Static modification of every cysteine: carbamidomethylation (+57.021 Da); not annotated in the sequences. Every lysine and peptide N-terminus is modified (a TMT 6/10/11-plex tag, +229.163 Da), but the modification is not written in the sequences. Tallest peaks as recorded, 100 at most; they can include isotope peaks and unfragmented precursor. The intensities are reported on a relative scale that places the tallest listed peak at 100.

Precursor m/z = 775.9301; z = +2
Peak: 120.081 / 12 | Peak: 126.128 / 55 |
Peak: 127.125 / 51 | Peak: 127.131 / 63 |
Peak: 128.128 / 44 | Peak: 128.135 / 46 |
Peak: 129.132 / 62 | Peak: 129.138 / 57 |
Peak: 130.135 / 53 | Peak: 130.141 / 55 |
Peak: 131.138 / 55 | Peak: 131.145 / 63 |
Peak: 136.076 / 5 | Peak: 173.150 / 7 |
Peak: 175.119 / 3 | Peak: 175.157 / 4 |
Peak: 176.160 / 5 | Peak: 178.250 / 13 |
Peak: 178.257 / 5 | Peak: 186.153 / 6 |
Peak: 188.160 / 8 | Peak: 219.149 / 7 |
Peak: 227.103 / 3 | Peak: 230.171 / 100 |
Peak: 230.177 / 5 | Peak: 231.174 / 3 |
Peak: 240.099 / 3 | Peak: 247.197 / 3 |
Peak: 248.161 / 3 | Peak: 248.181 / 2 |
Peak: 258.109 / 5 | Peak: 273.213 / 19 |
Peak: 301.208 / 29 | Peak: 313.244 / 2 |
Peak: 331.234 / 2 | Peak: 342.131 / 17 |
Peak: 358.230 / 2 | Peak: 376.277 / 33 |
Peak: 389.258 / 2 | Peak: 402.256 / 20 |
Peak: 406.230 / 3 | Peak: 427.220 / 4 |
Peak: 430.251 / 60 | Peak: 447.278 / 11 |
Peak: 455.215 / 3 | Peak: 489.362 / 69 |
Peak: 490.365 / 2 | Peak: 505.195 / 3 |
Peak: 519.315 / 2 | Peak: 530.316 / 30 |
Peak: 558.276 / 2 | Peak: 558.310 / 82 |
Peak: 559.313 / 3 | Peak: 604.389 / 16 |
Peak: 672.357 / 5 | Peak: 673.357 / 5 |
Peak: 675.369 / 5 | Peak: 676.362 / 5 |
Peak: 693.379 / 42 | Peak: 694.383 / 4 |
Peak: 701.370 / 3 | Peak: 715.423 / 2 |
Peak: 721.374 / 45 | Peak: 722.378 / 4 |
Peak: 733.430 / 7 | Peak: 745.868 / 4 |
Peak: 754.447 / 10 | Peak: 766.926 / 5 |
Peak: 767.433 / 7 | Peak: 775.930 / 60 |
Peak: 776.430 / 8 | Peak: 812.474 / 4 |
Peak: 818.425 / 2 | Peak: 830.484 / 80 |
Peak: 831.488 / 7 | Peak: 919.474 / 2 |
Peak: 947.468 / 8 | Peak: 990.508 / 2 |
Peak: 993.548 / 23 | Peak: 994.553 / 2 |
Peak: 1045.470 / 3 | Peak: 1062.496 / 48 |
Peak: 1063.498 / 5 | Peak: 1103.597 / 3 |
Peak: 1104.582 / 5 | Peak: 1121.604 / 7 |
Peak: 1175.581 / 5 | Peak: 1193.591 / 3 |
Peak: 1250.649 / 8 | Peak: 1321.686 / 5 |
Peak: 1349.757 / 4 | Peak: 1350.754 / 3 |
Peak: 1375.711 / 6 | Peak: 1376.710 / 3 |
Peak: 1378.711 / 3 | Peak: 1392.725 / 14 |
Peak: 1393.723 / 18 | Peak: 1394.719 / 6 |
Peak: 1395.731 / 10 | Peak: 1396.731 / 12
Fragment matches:
126.13  tag reporter
127.13  tag reporter
127.13  tag reporter
128.13  tag reporter
128.14  tag reporter
129.13  tag reporter
129.14  tag reporter
130.14  tag reporter
130.14  tag reporter
131.14  tag reporter
131.15  tag reporter
136.08  immonium Y
227.10  internal PE
230.17  intact tag
231.17  intact tag isotope
240.10  internal EQ-H2O
258.11  internal EQ
273.21  a1
301.21  b1
342.13  internal PED
376.28  y1
402.26  a2
430.25  b2
455.22  internal PEDL
489.36  y2
490.37  y2 isotope
505.20  internal YPED
530.32  a3
558.31  b3
559.31  b3 isotope
604.39  y3
693.38  a4
694.38  a4 isotope
715.42  y4-H2O
721.37  b4
722.38  b4 isotope
733.43  y4
766.93  parent-H2O++
767.43  parent-H2O++ isotope
775.93  parent++
776.43  parent++ isotope
812.47  y5-H2O
818.43  b5
830.48  y5
831.49  y5 isotope
919.47  a6
947.47  b6
993.55  y6
994.55  y6 isotope
1045.47  b7-NH3
1062.50  b7
1063.50  b7 isotope
1103.60  y7-H2O
1104.58  y7-NH3
1121.60  y7
1175.58  b8
1250.65  y8
Candidates, best first: {"AEQYPEDLK": 0.99}
PTMs: only the fixed ones
Precursor error: +4.0 ppm
Backbone bonds with an ion: 8 of 8
Protein's organism: Desulfitobacterium hafniense
Specificity: one end was not made by the enzyme

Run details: The material is from Desulfitobacterium hafniense DCB-2. Recorded for this sample: strain: DCB-2; material: cells; extract: OFF-Gel peptide fraction; fraction: 01. Proteins were digested with trypsin. The measurements used Orbitrap Fusion Lumos as the mass spectrometer and HCD for fragmentation.